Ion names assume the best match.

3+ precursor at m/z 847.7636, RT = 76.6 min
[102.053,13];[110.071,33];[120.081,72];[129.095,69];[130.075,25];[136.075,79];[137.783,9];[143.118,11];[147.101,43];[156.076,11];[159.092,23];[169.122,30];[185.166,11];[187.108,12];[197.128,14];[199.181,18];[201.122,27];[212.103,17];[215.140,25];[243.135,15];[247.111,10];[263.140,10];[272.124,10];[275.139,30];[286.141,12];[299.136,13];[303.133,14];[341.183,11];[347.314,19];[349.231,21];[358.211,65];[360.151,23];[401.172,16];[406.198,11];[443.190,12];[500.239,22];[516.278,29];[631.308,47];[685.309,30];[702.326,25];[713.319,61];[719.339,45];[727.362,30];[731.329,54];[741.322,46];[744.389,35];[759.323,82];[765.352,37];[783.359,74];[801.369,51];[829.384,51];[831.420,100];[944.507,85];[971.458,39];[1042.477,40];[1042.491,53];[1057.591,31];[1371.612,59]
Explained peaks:
  286.141 b3
  341.183 y3-NH3
  358.211 y3
  401.172 b4
  500.239 b5
  516.278 y5
  631.308 y6
  727.362 y7-NH3
  744.389 y7
  831.420 y8
  944.507 y9
  971.458 b9
  1042.477 b10
  1057.591 y10
  1371.612 b13
Sequence: AN(+0.98)VDVTNQQAVDDLLLSLDGTPNK (98%)
Chemical formula: C107H177N29O42 | Mass error: +3.3 ppm | Matched intensity: 32% | Bonds covered: 13 of 23 | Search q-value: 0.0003 | Stretches of unproven order: A1-V3, T6-Q9, V11-D13, G20-T21, P22-K24

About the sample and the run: The peptides result from digestion with trypsin.